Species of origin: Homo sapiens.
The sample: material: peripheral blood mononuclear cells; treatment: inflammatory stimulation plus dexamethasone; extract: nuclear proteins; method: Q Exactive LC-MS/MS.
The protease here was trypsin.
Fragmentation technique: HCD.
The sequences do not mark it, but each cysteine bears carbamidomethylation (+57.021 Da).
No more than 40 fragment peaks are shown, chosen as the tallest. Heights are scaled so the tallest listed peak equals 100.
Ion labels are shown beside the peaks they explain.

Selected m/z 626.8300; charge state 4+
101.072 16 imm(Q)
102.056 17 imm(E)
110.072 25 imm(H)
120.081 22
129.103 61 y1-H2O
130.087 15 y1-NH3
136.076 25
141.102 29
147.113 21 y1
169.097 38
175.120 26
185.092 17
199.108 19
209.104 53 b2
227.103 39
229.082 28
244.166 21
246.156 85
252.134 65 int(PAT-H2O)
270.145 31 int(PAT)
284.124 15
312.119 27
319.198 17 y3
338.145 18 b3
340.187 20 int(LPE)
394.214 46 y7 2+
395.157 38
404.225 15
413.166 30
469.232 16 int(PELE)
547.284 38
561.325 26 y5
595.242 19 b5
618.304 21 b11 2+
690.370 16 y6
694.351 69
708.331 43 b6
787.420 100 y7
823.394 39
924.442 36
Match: AHEEQLKEAQAVPATLPELEATK with an M+1 precursor
Estimated probability: 90%
Close rivals: nothing close
Chemical formula: C109H179N29O38; From protein: Plectin (PLEC, Q15149); Residues: 1244-1266; Organism: Homo sapiens; Observed mass: 2503.291 Da (M+1 peak)